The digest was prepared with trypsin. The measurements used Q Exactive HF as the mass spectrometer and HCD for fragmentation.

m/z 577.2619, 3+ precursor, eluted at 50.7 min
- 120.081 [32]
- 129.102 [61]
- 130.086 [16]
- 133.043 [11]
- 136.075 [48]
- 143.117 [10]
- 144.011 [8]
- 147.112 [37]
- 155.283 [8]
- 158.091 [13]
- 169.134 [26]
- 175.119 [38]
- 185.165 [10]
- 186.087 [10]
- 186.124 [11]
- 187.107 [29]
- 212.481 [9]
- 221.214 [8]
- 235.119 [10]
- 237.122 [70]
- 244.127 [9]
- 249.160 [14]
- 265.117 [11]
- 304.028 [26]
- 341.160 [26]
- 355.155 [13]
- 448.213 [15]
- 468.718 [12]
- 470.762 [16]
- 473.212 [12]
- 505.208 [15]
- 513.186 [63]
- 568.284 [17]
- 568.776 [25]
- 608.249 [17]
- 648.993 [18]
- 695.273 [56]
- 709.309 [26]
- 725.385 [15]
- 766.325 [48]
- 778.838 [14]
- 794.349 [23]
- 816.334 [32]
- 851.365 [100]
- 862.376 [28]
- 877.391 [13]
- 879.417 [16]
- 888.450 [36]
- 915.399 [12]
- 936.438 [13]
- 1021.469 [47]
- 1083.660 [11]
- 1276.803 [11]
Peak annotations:
  175.119 y1 +R
  448.213 y4 +SAD
  608.249 y5 +C(+57.02)
  695.273 y6 +S
  794.349 y7 +V
  851.365 y8 +G
  1021.469 y10 +GI
  513.186 b5
  709.309 b7 +PV
  355.155 b7^2
  766.325 b8 +G
  879.417 b9 +I
  936.438 b10 +G
  468.718 b10^2
  158.091 y1-17
  244.127 internal GVS
  133.043 immonium C(cam)
Top candidate: HGASC(+57.02)PVGIGVSC(+57.02)SADR (99%)
Mods: carbamidomethylation on C5 and carbamidomethylation on C13
Chemical formula: C68H112N24O25S2
Theoretical neutral mass: 1728.7672 Da
Precursor error: -1.9 ppm
Neutral mass: 1728.764 Da
Residues whose order the peaks leave open: H1-C5, P6-V7, S14-D16